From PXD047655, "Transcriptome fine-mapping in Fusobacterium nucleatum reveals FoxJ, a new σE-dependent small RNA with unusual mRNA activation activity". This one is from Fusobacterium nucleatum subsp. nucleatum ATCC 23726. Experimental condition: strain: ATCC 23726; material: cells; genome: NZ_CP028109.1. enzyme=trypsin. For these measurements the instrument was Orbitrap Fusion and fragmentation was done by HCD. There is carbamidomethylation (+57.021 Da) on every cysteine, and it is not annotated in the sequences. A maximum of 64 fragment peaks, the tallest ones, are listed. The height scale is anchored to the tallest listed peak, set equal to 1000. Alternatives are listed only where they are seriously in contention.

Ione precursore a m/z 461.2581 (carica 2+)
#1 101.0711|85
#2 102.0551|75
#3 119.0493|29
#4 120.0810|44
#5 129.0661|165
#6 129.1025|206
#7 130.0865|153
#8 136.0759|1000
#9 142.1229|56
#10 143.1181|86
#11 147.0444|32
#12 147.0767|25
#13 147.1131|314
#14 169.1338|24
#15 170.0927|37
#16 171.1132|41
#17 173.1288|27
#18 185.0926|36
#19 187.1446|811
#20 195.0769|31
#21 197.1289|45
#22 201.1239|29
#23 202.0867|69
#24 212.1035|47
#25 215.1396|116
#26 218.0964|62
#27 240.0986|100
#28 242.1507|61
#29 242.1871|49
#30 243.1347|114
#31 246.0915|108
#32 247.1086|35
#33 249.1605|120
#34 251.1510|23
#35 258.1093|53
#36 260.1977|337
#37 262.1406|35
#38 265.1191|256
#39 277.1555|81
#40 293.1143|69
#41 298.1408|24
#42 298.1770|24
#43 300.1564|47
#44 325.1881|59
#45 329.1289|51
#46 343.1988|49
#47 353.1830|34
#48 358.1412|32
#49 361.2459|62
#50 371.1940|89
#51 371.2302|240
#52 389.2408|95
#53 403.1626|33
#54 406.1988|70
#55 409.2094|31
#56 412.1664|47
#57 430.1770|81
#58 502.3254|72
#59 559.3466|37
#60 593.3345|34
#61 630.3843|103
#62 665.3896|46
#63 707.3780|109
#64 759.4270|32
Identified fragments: 129.10 = y1-H2O+, 130.09 = y1-NH3+, 147.11 = y1+, 187.14 = a2+, 197.13 = b2-H2O+, 215.14 = b2+, 242.19 = y2-H2O+, 260.20 = y2+, 361.25 = y3+, 593.33 = y5+, 707.38 = y6+
Leading candidate: TINMTTLK (prob. 50%) / TLNMTTLK (prob. 50%)
Mass alone cannot separate the I and L versions.
Likely also present: YEAGIELK, 2+, precursor 461.75. Ions: 293.11 = b2+, 389.24 = y3+, 502.33 = y4+, 559.35 = y5+, 630.38 = y6+, 759.43 = y7+